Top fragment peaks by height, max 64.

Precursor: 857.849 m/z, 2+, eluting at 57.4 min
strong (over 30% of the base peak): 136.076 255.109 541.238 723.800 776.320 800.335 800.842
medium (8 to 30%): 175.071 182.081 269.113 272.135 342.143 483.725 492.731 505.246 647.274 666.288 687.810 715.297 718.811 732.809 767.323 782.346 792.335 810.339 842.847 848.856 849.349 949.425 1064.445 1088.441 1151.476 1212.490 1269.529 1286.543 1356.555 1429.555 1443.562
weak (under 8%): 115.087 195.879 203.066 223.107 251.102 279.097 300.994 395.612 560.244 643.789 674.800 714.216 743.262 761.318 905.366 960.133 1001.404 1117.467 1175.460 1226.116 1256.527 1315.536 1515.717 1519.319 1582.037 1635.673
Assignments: 182.081 = y1 +Y; 269.113 = y2 +S; 905.366 = y7; 1212.490 = y10 +GSY; 1356.555 = y12 +SG; 1443.562 = y13 +S; 800.335 = y14^2+ +R; 272.135 = b2 +DR; 560.244 = b6; 647.274 = b7 +S; 810.339 = b8 +Y; 483.725 = b9^2+ +R; 541.238 = b10^2+ +D; 666.288 = b12^2+ +SY; 723.800 = b13^2+ +D; 767.323 = b14^2+ +S; 251.102 = y2-18; 255.109 = b2-17; 342.143 = b3-17; 792.335 = b8-18; 949.425 = b9-17; 1064.445 = b10-17; 1151.476 = b11-17; 1429.555 = b13-17; 715.297 = b13-17^2+; 782.346 = a8; 848.856 = prec-18^2+; 849.349 = prec-17^2+; 175.071 = int(SS); 203.066 = int(DS); 279.097 = int(YD); 136.076 = immonium Y; 800.842 = y14^2+ M+1
Ranking:
* DRSSGGSYRDSYDSY - very strong, 99%
Modified residues: none; Backbone bonds with an ion: 12 of 14; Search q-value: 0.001; From protein: Cold-inducible RNA-binding protein (CIRBP, Q14011); Organism: Homo sapiens; Neutral mass: 1713.683 Da

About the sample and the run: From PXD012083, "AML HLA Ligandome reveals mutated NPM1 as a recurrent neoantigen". Organism: Homo sapiens. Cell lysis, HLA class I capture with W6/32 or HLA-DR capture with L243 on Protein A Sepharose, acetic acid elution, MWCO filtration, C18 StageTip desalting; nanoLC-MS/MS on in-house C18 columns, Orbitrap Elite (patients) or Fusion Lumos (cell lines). Keep in mind that nobody digested this sample with a protease before measuring it. Which fragmentation method? HCD.